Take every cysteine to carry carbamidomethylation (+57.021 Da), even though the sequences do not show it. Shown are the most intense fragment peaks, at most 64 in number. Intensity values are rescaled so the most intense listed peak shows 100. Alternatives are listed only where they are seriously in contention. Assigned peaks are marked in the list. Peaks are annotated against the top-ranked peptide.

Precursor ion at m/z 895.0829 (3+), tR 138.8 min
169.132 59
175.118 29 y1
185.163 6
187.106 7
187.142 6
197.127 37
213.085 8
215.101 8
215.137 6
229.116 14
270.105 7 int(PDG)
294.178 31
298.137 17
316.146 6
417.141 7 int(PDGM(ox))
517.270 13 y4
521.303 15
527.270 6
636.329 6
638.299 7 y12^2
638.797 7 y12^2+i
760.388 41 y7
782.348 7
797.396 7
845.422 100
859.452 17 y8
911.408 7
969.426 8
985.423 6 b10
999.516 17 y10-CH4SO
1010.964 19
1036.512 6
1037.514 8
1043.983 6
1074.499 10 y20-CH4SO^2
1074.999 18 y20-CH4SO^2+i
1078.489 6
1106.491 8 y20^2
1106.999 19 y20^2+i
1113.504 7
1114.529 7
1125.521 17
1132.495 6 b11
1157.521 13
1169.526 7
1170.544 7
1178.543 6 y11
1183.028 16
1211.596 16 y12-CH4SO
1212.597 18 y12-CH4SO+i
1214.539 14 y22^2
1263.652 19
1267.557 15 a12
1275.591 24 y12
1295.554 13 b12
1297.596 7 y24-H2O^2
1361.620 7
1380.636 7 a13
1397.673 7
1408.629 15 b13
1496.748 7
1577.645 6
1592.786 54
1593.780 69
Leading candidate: AALDTGAFDTFYLPDGM(ox)VGSVLNDR plus a sodium ion in place of a proton (+21.982 Da), site not determined
ID confidence: 40%

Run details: Enzyme: trypsin. Measured on Q Exactive.